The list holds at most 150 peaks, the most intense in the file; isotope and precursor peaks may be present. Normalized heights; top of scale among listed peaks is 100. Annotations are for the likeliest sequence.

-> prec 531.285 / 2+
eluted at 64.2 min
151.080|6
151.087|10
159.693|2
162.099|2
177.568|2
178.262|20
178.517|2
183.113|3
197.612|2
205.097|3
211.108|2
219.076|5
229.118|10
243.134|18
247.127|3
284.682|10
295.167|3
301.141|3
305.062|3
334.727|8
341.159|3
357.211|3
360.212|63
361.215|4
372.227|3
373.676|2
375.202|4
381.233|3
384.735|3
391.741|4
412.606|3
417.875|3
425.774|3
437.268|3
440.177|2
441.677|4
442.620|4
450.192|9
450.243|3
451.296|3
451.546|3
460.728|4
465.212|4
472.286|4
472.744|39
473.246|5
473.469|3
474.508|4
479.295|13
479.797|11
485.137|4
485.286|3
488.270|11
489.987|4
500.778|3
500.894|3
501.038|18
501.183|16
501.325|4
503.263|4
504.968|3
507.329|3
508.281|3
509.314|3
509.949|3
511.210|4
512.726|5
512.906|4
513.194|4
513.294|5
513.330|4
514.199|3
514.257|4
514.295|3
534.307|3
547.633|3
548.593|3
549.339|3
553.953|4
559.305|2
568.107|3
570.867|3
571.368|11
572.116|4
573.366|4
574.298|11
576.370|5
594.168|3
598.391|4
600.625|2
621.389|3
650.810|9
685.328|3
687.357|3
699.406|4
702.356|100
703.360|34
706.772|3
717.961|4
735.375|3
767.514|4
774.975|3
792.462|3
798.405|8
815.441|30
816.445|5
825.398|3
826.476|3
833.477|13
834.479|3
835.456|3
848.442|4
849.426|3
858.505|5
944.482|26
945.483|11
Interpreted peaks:
y2	247.127
y3	360.212
y4	488.270
y5	559.305
b3	375.202
b4	503.263
b5	574.298
b6	702.356
b7	815.441
b8	944.482
y2-H2O	229.118
b6-NH3	685.328
b7-NH3	798.405
y3+i	361.215
b6+i	703.360
b7+i	816.445
b8+i	945.483
What it could be:
#1 FLNQAQIEV, probability 99%
Monoisotopic mass: 1060.5553 Da | Intensity explained: 40% | Backbone bonds with an ion: 6 of 8 | Protein's organism: Homo sapiens | Observed mass: 1060.555 Da

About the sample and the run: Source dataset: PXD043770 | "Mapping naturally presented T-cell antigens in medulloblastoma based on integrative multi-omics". The sample was prepared from Homo sapiens. Take into account that no protease digestion was applied to these peptides. Which instrument and fragmentation? Orbitrap Fusion Lumos and CID.